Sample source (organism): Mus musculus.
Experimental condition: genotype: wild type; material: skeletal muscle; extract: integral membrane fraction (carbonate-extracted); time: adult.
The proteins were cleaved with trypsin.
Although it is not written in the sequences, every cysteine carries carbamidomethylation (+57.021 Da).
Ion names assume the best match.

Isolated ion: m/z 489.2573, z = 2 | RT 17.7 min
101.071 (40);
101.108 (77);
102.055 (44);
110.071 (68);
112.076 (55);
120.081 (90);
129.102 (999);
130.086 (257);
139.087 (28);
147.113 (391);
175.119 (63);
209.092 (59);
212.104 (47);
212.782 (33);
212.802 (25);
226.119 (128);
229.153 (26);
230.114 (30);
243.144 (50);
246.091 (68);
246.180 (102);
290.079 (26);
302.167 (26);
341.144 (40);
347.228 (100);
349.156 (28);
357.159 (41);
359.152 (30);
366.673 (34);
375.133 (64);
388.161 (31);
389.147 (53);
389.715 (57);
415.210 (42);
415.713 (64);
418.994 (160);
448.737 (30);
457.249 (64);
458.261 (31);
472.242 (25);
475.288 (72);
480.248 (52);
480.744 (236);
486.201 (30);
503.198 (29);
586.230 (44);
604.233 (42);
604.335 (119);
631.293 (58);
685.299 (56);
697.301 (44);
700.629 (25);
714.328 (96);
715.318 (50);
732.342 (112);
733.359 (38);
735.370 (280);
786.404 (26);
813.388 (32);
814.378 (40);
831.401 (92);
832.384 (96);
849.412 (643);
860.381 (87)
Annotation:
101.071: imm. Q
101.108: a1
102.055: imm. E
129.102: y1-H2O
130.086: y1-NH3
147.113: y1
212.104: internal-QT-H2O
226.119: b2-NH3
229.153: y2-NH3
230.114: internal-QT
243.144: b2
246.091: internal-NM
246.180: y2
347.228: y3
357.159: b3-NH3
366.673: b6++
375.133: internal-NME
389.147: internal-MEQ
458.261: y4-NH3
475.288: y4
480.248: precursor-H2O++
480.744: precursor-NH3++
486.201: b4-NH3
604.335: y5
631.293: b5
714.328: b6-H2O
715.318: b6-NH3
732.342: b6
735.370: y6
813.388: b7-H2O
814.378: b7-NH3
831.401: b7
832.384: y7-NH3
849.412: y7
ID: KNMEQTVK
P(correct): 0.99
Chemical formula: C40H72N12O14S
Theoretical neutral mass: 976.5012 Da
Error: -1.1 ppm
Share of listed intensity explained: 76%
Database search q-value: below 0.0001
Observed mass: 976.500 Da
Residues the ladder does not order: none